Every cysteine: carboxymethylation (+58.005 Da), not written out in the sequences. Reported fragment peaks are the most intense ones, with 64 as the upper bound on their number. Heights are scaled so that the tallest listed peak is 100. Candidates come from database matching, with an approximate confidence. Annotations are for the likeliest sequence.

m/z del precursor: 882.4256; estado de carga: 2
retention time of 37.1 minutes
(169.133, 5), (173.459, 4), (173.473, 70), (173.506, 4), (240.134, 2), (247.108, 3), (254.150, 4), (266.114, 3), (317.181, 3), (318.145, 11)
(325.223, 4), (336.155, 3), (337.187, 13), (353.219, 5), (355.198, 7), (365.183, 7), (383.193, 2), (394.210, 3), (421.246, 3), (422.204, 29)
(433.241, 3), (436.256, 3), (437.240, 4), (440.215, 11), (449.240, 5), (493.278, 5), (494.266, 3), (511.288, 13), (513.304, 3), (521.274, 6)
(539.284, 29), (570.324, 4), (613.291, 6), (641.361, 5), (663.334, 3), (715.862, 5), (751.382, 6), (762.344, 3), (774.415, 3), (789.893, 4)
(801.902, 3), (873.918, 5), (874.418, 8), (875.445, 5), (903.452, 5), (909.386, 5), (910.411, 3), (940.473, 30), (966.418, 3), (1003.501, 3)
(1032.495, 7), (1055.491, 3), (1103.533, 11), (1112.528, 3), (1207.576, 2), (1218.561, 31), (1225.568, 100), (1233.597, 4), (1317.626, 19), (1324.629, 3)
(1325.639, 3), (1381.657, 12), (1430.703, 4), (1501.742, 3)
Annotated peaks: 317.181 y3 +GP[+15.9949]K, 513.304 y5 +PV, 570.324 y6 +G, 641.361 y7 +A, 940.473 y10 +P[+15.9949]GE, 1055.491 y11 +D, 1112.528 y12 +G, 1225.568 y13 +P[+15.9949], 613.291 y13^2, 1324.629 y14 +V, 1381.657 y15 +G, 383.193 b4, 440.215 b5 +G, 539.284 b6 +V, 266.114 b3-18, 365.183 b4-18, 422.204 b5-18, 521.274 b6-18, 355.198 a4, 511.288 a6, 873.918 p-17^2, 254.150 internal-GPV, 353.219 internal-PVGV, 874.418 p-17^2 M+1, 1325.639 y14 M+1
Leading candidate: EGPVGVP[+15.9949]GDP[+15.9949]GEAGPVGP[+15.9949]K (confidence 70%)

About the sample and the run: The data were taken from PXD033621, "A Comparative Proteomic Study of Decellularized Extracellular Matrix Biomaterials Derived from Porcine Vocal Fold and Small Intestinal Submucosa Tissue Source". The specimen is from Sus scrofa. Sample details: material: vocal fold; treatment: decellularized. Cleaved with trypsin. Mass spectrometer used: Orbitrap Fusion.